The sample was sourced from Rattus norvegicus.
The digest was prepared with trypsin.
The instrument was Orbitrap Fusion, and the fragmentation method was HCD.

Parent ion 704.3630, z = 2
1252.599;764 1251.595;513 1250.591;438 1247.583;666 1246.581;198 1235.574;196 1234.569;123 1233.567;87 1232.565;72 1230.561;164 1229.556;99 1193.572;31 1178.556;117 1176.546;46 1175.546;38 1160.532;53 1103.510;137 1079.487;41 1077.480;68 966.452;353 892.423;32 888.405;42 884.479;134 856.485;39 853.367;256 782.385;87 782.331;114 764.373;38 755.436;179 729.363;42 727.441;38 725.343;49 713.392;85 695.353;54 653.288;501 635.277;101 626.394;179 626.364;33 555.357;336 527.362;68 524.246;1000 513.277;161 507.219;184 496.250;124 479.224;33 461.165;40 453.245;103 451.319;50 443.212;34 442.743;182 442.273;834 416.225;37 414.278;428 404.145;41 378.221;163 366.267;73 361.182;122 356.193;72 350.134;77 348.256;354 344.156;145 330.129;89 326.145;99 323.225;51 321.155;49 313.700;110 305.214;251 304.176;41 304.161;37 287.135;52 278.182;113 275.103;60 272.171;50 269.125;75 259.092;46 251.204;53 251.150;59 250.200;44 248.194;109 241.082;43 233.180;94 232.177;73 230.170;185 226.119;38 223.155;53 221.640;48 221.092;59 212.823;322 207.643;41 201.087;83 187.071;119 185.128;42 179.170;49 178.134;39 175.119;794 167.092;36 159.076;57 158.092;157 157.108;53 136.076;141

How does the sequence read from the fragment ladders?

A precursor at m/z 704.3630 with charge 2+ means a neutral mass of 1406.711 Da.

y ladder, starting at 19.018 for water plus a proton, read from the C-terminus:
y1 175.119: +156.101 = R
y2 304.161: +129.042 = E
y3 361.182: +57.021 = G
y4 524.246: +163.064 = Y
y5 653.288: +129.042 = E
y6 782.331: +129.043 = E
y7 853.367: +71.036 = A
y8 966.452: +113.085 = L/I
Subtracting the last y ion from MH+: 441.27 = H with the terminal +304.21

Stepping through the b ions from the N-terminus, beginning from a proton (1.007):
b1 442.273: +441.266 = H with the terminal +304.21
b2 555.357: +113.084 = L/I
b3 626.394: +71.037 = A
b4 755.436: +129.042 = E
b5 884.479: +129.043 = E

So the match is [TMTpro]-HLAEEYGER, and its mass works out to 1406.711 Da. These steps cannot tell L from I.

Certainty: confident
Interpreted peaks: 175.119 y1 | 304.161 y2 | 361.182 y3 | 524.246 y4 | 653.288 y5 | 782.331 y6 | 853.367 y7 | 966.452 y8 | 442.273 b1 | 555.357 b2 | 626.394 b3 | 755.436 b4 | 378.221 b4++ | 884.479 b5 | 442.743 b5++ | 157.108 y1-H2O | 158.092 y1-NH3 | 287.135 y2-NH3 | 344.156 y3-NH3 | 507.219 y4-NH3 | 635.277 y5-H2O | 414.278 a1 | 527.362 a2 | 727.441 a4 | 856.485 a5 | 695.353 p-H2O++ | 159.076 internal GE-CO | 185.128 internal LA | 187.071 internal GE | 201.087 internal AE | 221.092 internal YG | 241.082 internal EE-H2O | 259.092 internal EE | 330.129 internal AEE | 350.134 internal EYG | 443.212 internal LAEE | 136.076 immonium Y | 305.214 cleaved tag